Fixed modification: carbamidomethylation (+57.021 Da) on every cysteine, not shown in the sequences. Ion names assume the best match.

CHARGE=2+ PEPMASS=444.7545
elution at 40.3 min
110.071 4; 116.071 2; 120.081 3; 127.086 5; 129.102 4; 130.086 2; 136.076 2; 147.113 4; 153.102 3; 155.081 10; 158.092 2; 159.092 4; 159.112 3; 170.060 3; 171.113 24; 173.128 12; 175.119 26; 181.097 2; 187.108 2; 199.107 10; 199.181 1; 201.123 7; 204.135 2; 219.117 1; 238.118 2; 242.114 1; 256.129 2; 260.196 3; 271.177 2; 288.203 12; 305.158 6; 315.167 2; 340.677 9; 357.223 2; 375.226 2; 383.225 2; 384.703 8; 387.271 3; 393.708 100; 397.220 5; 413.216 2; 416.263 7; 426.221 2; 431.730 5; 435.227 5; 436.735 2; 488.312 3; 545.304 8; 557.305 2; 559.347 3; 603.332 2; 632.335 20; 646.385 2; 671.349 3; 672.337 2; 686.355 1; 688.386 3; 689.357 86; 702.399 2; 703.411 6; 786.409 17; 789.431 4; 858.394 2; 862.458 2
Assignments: y1+ +K = 147.113 | y2+ +L = 260.196 | y3+ +D = 375.226 | y4+ +I = 488.312 | y5+ +D = 603.332 | y6+ +V = 702.399 | y7+ +S = 789.431 | b2+ +VS = 187.108 | y1-H2O+ = 129.102 | y1-NH3+ = 130.086 | a2+ = 159.112
Candidates:
* VSVDIDLK (prob. 0.90)
PTMs: none; Elemental formula: C39H69N9O14; Calculated mass: 887.4964 Da; Matched intensity: 6%; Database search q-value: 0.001; From protein: Intermembrane lipid transfer protein VPS13C (Vps13c, Q8BX70); Position in protein: 1237-1244; Taxon: Mus musculus; Order taken from the database: none

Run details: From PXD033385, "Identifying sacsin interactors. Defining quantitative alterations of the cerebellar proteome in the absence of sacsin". Organisms in this study: Homo sapiens and Mus musculus. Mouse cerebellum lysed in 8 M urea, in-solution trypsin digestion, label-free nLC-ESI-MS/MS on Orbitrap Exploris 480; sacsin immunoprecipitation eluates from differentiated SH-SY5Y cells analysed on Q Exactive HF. The sample: strain: C57BL/6; material: cerebellum; genotype: Sacs knockout; extract: whole tissue lysate (8 M urea); method: Orbitrap Exploris 480. Peptides were produced with trypsin as the protease. The data were collected using HCD fragmentation.